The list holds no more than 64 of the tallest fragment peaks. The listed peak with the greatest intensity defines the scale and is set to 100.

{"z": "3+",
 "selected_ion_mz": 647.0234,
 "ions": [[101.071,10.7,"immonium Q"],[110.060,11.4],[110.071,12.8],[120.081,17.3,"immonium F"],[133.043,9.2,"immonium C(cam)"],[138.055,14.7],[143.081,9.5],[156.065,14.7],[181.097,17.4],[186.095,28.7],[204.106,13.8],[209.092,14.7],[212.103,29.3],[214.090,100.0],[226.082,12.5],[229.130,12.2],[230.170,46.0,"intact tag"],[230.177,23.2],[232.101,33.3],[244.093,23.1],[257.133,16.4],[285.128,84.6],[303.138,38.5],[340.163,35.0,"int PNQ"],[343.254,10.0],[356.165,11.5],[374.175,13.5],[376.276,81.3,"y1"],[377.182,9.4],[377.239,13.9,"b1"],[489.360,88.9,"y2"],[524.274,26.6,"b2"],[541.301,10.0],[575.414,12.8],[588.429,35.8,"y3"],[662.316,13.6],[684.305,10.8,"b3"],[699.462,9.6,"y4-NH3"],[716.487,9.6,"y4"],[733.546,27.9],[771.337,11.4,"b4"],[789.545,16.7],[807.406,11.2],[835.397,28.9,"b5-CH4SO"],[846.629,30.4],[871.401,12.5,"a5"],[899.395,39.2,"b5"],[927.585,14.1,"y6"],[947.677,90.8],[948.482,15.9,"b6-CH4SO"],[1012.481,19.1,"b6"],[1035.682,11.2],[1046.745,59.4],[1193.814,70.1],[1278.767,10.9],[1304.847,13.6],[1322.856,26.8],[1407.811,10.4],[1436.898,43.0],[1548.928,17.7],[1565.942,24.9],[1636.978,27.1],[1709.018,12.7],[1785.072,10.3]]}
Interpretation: (+229.16)-FM(+15.99)C(+57.02)SQLPNQVLK(+229.16) (0.99)
Mods: a TMT 6/10/11-plex tag on the N-terminus, oxidation on M2, carbamidomethylation on C3 and a TMT 6/10/11-plex tag on K12; Elemental formula: C80[13C]8H145N19[15N]2O23S2; Theoretical neutral mass: 1938.0473 Da; Error: +0.6 ppm; Matched intensity: 33%; Bonds covered: 10 of 11; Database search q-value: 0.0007; Source protein: EH domain-containing protein 4 (EHD4, Q9H223); Observed mass: 1938.048 Da

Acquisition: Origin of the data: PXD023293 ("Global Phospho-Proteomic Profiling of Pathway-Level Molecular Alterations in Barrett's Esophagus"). The sample was sourced from Homo sapiens. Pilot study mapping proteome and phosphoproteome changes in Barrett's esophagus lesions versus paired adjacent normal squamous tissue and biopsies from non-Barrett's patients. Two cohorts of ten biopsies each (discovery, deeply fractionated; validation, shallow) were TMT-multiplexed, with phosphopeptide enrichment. Experimental condition: material: esophageal biopsy; multiplexed: Barrett's esophagus, paired adjacent normal and non-Barrett's control biopsies. Cleavage enzyme: trypsin. Analysis was carried out on Q Exactive HF-X. These are deconvoluted peaks, so an ion of higher charge, the precursor included, can appear at its 1+ m/z.